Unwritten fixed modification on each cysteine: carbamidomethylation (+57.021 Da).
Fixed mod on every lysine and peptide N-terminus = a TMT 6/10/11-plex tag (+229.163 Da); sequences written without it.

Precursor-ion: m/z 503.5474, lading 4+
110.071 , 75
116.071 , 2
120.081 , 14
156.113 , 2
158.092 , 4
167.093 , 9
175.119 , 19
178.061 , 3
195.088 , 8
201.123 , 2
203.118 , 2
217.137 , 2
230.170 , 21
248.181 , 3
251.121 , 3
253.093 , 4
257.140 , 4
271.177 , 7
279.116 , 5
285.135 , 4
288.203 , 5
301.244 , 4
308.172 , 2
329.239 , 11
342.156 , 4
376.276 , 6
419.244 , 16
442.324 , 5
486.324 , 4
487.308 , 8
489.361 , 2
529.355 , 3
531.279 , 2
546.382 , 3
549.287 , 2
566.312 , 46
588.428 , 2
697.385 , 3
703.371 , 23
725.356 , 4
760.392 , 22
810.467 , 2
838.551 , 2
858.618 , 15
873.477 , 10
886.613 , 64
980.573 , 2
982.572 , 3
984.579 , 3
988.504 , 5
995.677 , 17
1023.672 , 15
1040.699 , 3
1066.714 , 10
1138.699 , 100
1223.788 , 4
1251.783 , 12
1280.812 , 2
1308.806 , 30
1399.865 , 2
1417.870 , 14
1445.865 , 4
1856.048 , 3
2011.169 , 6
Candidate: VISKHDLGHFMLR (very strong)
Monoisotopic mass: 2010.1603 Da; Explained intensity: 89%; Bond coverage: 12 of 12; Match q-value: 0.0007; Protein match: Flavin reductase (NADPH) (BLVRB, P30043); Protein positions: 175-187; Taxon: Homo sapiens; Order taken from the database: none
Labelled peaks: 110.071: imm(H), 120.081: imm(F), 158.092: y1-NH3, 167.093: internal-GH-CO, 175.119: y1, 195.088: internal-GH, 201.123: internal-IS, 230.170: intact tag, 251.121: internal-FM-CO, 253.093: internal-HD, 257.140: internal-HF-CO, 271.177: y2-NH3, 279.116: internal-FM, 285.135: internal-HF, 288.203: y2, 301.244: a1, 308.172: internal-LGH, 329.239: b1, 342.156: internal-GHF, 419.244: y3, 442.324: b2, 529.355: b3, 549.287: y4-NH3, 566.312: y4, 697.385: internal-SKHD, 703.371: y5, 760.392: y6, 858.618: a4, 873.477: y7, 886.613: b4, 988.504: y8, 995.677: a5, 1023.672: b5, 1138.699: b6, 1223.788: a7, 1251.783: b7, 1280.812: a8, 1308.806: b8, 1417.870: a9, 1445.865: b9, 2011.169: p

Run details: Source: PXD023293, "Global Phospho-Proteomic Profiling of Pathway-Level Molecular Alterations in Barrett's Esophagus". Sample origin: Homo sapiens. Experimental condition: material: esophageal biopsy; multiplexed: Barrett's esophagus, paired adjacent normal and non-Barrett's control biopsies. Digestion: trypsin. Instrument for these spectra: Q Exactive HF-X. Fragment m/z values are singly charged equivalents where a charge could be assigned, and as recorded otherwise.